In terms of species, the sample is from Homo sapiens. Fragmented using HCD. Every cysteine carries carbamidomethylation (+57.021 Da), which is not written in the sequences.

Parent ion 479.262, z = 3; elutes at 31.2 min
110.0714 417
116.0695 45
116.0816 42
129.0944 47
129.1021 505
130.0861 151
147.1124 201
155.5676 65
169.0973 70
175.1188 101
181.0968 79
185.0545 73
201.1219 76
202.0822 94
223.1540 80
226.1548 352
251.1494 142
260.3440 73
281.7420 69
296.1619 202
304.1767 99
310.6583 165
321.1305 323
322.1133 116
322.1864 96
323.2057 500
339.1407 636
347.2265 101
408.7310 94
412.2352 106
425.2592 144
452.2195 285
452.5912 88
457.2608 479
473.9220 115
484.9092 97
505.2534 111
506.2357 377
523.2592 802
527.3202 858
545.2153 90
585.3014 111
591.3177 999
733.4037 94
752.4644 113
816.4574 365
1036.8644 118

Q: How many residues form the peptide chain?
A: 13 residues in total.

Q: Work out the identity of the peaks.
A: y5 at 591.3177; y5-CH4SO at 527.3202; b5 at 523.2592; b3 at 339.1407; y1-H2O at 129.1021; int(PPK) at 323.2057; y8²⁺ at 457.2608; imm(H) at 110.0714; b5-NH3 at 506.2357; y7 at 816.4574; int(PK) at 226.1548; b3-H2O at 321.1305; b4 at 452.2195; y5²⁺ at 296.1619; y1 at 147.1124; b6²⁺ at 310.6583; y1-NH3 at 130.0861; y8-CH4SO²⁺ at 425.2592; int(HL) at 251.1494; b3-NH3 at 322.1133; y7-CH4SO at 752.4644; b5-H2O at 505.2534; y11³⁺ at 412.2352; y3 at 347.2265; int(HLA) at 322.1864; y7²⁺ at 408.7310; b2 at 202.0822; int(HL-CO) at 223.1540; int(SL) at 201.1219; b2-NH3 at 185.0545; int(AP) at 169.0973

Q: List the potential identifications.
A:
1) SNHLAPPKPM[Oxidation]SLK (confidence 99%)